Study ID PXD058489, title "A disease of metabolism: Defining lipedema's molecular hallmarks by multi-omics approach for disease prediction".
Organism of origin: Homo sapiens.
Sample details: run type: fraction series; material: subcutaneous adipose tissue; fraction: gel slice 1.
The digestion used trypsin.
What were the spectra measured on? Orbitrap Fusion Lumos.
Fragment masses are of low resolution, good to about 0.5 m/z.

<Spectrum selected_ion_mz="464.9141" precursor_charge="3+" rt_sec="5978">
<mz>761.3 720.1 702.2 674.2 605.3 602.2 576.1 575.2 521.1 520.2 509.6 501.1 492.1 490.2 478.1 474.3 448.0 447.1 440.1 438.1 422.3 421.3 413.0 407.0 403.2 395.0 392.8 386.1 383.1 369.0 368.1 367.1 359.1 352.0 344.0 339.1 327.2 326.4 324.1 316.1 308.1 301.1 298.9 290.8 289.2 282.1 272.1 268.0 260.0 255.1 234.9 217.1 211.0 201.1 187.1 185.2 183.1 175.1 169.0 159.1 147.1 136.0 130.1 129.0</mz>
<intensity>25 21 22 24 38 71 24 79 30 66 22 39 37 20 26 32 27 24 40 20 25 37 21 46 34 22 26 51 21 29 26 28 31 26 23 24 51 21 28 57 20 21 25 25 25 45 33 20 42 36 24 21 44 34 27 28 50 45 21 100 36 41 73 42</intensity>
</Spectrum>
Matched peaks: {"159.1": "W immonium", "602.2": "y5", "386.1": "y3", "183.1": "a2", "175.1": "y1", "211.0": "b2", "501.1": "y4", "605.3": "b6", "421.3": "b4", "403.2": "b4-H2O", "272.1": "y2", "324.1": "b3"}
Proposed peptide: IPLPPSWTDNPR
Confidence in the match: 0.99
Modified residues: none
Chemical formula: C64H97N17O18
Calculated mass: 1391.7197 Da
Cleavages seen: 9 of 11
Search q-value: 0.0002
Precursor neutral mass: 1391.720 Da
Stretches of unproven order: I1-P2, P5-S6